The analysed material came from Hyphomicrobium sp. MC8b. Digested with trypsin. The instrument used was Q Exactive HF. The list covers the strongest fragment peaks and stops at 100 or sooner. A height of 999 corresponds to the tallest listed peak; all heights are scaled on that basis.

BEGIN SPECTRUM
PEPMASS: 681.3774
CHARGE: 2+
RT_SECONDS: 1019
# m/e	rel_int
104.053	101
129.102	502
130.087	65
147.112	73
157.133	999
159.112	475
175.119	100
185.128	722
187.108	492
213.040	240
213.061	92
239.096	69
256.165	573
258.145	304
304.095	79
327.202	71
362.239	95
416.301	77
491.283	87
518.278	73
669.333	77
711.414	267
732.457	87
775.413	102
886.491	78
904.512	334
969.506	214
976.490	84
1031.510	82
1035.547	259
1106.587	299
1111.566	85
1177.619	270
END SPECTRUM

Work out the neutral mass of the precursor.
In daltons, 1360.740, from (m/z − 1.00728) × 2.

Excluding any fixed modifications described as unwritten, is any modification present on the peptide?
Negative.

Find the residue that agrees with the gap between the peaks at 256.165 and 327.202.
Measured gap 71.037 versus residue mass 71.037: a match to alanine (A).

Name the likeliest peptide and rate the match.
AIAAMGDKIESKK [very strong, 99%]

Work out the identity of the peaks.
imm M (104.05) | y1-18 (129.10) | y1-17 (130.09) | y1 (147.11) | a2 (157.13) | b2 (185.13) | b3 (256.17) | internal-MGD (304.10) | b4 (327.20) | y3 (362.24) | y4 (491.28) | y9^2 (518.28) | y6 (732.46) | y8-18 (886.49) | y8 (904.51) | y9 (1035.55) | y10 (1106.59) | y11 (1177.62)